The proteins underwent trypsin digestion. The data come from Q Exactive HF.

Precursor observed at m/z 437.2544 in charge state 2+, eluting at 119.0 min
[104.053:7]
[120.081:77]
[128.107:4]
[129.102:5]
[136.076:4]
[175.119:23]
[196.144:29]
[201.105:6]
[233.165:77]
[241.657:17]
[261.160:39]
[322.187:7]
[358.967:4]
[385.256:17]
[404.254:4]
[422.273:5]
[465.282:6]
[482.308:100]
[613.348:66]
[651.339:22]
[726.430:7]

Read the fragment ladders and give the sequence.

Taking the precursor at m/z 437.2544 with its charge of 2+, we get a neutral mass of 872.494 Da.

y series, C-terminal end first, starting from the mass of water plus a proton (19.018):
y1 175.119: +156.101 = R
y3 385.256: +210.137 = a gap consistent with L/I + P
y4 482.308: +97.052 = P
y5 613.348: +131.040 = M
y6 726.430: +113.082 = L/I
Beyond the last y ion, up to the whole peptide (MH+): 147.07 = F

Reading, N- to C-terminus: FLMP[210.137 Da]R (unresolved stretches are given as masses). Leu and Ile weigh the same, so both are written L.

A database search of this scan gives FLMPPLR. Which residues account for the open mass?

210.137: PL, 210.137 by calculation
Calculated mass 872.494 Da; observed 872.494 Da.

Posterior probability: 99%
Labelled peaks:
175.119  y1
385.256  y3
482.308  y4
241.657  y4^2+
613.348  y5
726.430  y6
261.160  b2
465.282  y4-17
233.165  a2
104.053  immonium M
120.081  immonium F